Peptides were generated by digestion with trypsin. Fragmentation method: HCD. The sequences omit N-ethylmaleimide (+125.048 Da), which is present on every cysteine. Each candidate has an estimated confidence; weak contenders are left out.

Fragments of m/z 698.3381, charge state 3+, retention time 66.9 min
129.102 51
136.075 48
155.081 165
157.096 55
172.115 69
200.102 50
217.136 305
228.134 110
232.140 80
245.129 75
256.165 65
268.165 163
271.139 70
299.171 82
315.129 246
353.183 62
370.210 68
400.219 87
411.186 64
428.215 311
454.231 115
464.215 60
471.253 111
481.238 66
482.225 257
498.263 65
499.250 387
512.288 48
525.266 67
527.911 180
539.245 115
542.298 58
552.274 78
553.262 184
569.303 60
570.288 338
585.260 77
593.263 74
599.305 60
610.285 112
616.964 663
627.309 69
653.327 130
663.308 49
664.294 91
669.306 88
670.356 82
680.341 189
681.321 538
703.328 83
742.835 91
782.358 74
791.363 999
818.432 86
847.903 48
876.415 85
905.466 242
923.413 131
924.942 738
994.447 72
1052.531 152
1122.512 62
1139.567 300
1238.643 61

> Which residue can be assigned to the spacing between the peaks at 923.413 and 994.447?
The separation is 71.034, consistent with alanine (A) at residue mass 71.037.

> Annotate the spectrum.
232.140 y2 +GR, 703.328 y6, 923.413 y8 +GY, 994.447 y9 +A, 1122.512 y11 +GA, 669.306 y14++ +GGT, 742.835 y15++ +F, 791.363 y16++ +P, 847.903 y17++ +L, 876.415 y18++ +G, 924.942 y19++ +P, 616.964 y19+++, 245.129 b2 +MI, 512.288 b5 +PGL, 782.358 y16-H2O++, 217.136 a2, 200.102 int(GAA), 268.165 int(IPG), 569.303 int(PGLPFG), 136.075 imm. Y

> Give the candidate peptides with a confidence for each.
MIPGLPFGGTGAAGYGNYHGR
Confidence: 0.99